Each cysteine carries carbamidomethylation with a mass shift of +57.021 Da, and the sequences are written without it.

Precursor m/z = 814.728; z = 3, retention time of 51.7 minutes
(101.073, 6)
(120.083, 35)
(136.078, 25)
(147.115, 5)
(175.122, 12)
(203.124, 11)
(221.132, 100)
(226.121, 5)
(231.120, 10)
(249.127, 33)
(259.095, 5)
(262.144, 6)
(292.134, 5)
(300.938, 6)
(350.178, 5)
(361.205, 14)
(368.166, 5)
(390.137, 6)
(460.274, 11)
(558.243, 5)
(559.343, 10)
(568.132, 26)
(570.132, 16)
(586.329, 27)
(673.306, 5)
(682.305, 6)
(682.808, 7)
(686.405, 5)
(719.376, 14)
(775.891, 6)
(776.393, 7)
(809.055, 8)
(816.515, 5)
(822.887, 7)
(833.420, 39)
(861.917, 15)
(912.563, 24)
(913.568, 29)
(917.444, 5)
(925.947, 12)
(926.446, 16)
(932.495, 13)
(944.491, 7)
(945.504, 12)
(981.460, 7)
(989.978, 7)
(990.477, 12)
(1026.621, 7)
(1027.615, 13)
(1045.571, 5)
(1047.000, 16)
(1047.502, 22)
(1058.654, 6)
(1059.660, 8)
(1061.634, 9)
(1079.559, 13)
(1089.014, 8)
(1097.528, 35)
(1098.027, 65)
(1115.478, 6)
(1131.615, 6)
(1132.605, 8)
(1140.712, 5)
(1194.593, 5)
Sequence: TFTNQQGDREADFVNCVVWR
Reliability: 99%
Modifications: only the fixed ones
Monoisotopic mass: 2441.1182 Da
Bond coverage: 15 of 19
Protein: Single-stranded DNA-binding protein (ssbA, A0A1D2M051)
Protein's organism: Brochothrix thermosphacta
Neutral mass: 2441.162 Da
Identified fragments:
101.073,immonium Q
120.083,immonium F
175.122,y1
221.132,a2
249.127,b2
350.178,b3
361.205,y2
460.274,y3
559.343,y4
673.306,b12-H2O++
682.305,b12++
682.808,b12++ isotope
719.376,y5
775.891,y12++
776.393,y12++ isotope
809.055,p-NH3+++
833.420,y6
861.917,y14++
925.947,y15++
926.446,y15++ isotope
932.495,y7
981.460,y16-NH3++
989.978,y16++
990.477,y16++ isotope
1047.000,y17++
1047.502,y17++ isotope
1079.559,y8
1089.014,y18-NH3++
1097.528,y18++
1098.027,y18++ isotope
1194.593,y9

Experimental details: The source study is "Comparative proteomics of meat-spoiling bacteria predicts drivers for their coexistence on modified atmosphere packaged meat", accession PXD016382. Sample conditions: material: bacterial cells; medium: meat simulation medium; time: exponential growth phase. The proteins were cleaved with trypsin. Acquired on Q Exactive HF-X with HCD.